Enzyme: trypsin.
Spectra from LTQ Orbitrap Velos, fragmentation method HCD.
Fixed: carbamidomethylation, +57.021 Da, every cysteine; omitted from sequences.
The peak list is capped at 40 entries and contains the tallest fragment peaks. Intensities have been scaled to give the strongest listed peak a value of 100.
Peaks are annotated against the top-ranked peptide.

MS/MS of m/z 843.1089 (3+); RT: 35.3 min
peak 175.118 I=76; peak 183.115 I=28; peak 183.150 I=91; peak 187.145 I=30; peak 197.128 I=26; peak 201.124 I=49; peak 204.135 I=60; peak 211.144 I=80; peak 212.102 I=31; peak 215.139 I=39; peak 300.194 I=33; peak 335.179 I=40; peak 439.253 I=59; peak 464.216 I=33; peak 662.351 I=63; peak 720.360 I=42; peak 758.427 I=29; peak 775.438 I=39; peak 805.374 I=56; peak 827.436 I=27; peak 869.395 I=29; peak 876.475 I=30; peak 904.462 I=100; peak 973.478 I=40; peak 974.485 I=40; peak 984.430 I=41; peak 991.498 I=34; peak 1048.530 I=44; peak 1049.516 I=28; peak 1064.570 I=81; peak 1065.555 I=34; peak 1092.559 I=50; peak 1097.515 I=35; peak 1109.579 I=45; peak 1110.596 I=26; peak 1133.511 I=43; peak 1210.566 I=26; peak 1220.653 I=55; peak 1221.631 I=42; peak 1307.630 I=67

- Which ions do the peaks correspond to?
  204.135,y2
335.179,y3
464.216,y4
869.395,y7
984.430,y8
1097.515,y9
1307.630,y11
1065.555,y18++
662.351,b5
775.438,b6
991.498,b8
1092.559,b9
1220.653,b10
758.427,b6-NH3
974.485,b8-NH3
1064.570,a9
439.253,internal-PIID

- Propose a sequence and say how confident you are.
  RIQTYLESTKPIIDLYEEMGK - 0.99

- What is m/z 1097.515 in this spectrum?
  The peak at m/z 1097.515 is the ion y9, which here means the last 9 residues (IDLYEEMGK), charge 1+.

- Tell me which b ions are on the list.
  b5, b6, b8, b9 and b10.

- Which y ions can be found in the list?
  y2, y3, y4, y7, y8, y9, y11 and y18.

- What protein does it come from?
  UMP-CMP kinase (Cmpk1, Q9DBP5), residues 151 to 171.